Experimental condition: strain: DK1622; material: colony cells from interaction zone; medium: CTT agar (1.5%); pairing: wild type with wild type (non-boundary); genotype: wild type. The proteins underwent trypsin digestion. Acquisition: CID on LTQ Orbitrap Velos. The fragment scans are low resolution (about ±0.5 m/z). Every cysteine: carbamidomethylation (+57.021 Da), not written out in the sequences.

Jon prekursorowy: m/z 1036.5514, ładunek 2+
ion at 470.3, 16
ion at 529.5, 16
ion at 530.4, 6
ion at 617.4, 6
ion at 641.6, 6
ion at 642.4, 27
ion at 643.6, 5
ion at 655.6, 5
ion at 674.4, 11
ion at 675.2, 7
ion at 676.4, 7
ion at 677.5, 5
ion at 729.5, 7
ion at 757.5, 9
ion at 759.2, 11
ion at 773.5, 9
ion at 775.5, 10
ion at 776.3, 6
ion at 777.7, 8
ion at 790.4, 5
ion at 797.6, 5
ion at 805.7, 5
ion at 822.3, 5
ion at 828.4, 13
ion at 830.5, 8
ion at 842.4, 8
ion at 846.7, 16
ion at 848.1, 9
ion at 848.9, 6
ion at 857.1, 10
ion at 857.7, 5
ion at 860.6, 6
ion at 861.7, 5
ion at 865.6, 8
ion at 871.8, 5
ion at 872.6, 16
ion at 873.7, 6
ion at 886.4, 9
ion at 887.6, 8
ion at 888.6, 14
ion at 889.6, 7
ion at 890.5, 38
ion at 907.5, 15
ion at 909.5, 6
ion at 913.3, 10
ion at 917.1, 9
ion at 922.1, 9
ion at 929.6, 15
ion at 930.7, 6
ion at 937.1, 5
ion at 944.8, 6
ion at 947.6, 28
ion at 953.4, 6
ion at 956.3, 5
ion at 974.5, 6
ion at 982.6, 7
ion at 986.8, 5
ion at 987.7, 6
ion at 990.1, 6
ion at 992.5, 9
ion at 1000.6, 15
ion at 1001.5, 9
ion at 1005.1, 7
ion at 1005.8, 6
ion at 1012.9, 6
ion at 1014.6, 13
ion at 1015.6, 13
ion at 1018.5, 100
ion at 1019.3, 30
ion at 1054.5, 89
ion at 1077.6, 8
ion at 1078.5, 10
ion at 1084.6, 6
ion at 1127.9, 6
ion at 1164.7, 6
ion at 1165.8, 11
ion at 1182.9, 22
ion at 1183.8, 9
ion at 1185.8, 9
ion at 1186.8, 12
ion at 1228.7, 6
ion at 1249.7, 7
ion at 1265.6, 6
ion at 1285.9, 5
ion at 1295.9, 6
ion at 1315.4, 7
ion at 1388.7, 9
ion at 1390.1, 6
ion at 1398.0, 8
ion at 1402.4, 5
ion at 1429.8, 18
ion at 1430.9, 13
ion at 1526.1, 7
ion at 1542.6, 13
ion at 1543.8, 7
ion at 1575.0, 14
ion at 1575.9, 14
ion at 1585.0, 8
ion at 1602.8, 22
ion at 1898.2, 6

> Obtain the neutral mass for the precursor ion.
That works out to 2071.088 Da: (m/z − 1.00728) × 2.

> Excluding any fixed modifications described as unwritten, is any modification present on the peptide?
No.

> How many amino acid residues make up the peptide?
The peptide is 20 residues long.

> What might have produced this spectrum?
AAAVAYETLQPDDGSLPLLK
Probability: 99%
Lower-ranked matches: -

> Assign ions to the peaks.
1018.5 is b10, 1054.5 is y10, 890.5 is b9, 1019.3 is b10 iso1, 1602.8 is b16, 470.3 is y4, 842.4 is y8, 1164.7 is y11-18

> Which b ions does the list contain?
b9, b10 and b16.